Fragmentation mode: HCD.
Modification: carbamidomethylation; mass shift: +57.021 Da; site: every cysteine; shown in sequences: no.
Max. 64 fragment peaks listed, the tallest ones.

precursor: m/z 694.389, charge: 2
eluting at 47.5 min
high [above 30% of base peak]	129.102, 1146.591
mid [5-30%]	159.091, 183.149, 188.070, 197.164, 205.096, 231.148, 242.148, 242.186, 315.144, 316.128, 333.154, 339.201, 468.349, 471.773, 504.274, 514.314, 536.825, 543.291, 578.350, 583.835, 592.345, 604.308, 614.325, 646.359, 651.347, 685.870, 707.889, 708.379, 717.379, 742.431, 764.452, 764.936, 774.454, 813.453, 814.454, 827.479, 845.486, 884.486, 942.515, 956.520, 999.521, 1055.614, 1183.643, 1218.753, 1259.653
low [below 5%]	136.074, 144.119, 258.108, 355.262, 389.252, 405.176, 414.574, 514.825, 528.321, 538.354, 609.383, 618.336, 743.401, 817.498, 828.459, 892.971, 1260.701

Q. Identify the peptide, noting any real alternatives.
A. KIFDAAKAPIQW
Confidence in the match: very high, 99%
Could also be: none

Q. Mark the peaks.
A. 159.091 -> W immonium, 205.096 -> y1, 242.148 -> int(IQ), 242.186 -> b2, 258.108 -> int(DAA), 315.144 -> y2-H2O, 316.128 -> y2-NH3, 333.154 -> y2, 339.201 -> int(PIQ), 389.252 -> b3, 405.176 -> int(FDAA), 471.773 -> b9^2+, 504.274 -> b4, 528.321 -> b10^2+, 543.291 -> y4, 583.835 -> b11-NH3^2+, 592.345 -> b11^2+, 614.325 -> y5, 646.359 -> b6, 685.870 -> precursor-NH3^2+, 742.431 -> y6, 774.454 -> b7, 813.453 -> y7, 827.479 -> b8-H2O, 828.459 -> b8-NH3, 845.486 -> b8, 884.486 -> y8, 999.521 -> y9, 1055.614 -> b10, 1146.591 -> y10

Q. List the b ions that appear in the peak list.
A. b2, b3, b4, b6, b7, b8, b9, b10 and b11.

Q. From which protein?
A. Isocitrate dehydrogenase [NAD] subunit alpha, mitochondrial (IDH3A, P50213), residues 52 to 63.